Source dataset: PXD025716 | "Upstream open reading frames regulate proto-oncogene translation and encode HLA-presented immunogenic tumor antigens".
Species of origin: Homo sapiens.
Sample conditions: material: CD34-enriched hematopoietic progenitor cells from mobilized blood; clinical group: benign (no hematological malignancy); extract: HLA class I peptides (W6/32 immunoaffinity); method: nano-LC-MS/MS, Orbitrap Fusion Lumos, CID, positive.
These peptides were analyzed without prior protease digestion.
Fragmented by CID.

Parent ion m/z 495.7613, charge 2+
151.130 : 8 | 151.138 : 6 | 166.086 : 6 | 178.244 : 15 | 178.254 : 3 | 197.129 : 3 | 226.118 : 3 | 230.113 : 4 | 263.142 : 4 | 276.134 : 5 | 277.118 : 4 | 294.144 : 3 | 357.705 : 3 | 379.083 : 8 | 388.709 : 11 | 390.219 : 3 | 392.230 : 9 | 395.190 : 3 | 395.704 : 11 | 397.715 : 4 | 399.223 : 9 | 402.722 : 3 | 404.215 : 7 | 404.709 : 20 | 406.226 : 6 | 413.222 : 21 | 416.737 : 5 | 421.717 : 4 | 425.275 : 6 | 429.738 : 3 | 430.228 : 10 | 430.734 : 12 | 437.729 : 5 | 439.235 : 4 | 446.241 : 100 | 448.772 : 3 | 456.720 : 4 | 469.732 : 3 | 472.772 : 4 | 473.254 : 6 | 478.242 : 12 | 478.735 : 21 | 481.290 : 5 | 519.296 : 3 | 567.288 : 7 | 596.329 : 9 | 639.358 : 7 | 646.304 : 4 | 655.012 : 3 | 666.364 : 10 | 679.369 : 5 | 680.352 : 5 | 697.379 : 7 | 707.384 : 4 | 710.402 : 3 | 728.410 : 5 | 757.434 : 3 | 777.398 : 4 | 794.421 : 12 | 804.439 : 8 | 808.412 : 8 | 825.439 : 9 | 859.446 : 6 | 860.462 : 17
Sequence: WPRGVTQF
Estimated confidence: near certain
Runners-up: none
Mass error: -0.3 ppm
Explained intensity: 26%
Cleavages seen: 5 of 7
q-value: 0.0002
From protein: Cleavage and polyadenylation specificity factor subunit 5 (NUDT21, O43809)
Species: Homo sapiens
Observed mass: 989.508 Da
Peak annotations: 166.09 [y1] | 276.13 [y2-H2O] | 277.12 [y2-NH3] | 294.14 [y2] | 395.19 [y3] | 402.72 [y7(2+)] | 404.22 [b7-H2O(2+)] | 404.71 [b7-NH3(2+)] | 413.22 [b7(2+)] | 596.33 [b5] | 639.36 [PRGVTQ internal] | 679.37 [b6-H2O] | 680.35 [b6-NH3] | 697.38 [b6] | 707.38 [y6] | 804.44 [y7] | 808.41 [b7-NH3] | 825.44 [b7]
Another precursor seems to contribute: VPQFKQML (2+, m/z 495.78): 197.13 [b2] | 263.14 [y2] | 519.30 [y4] | 666.36 [y5] | 728.41 [b6] | 794.42 [y6] | 859.45 [b7]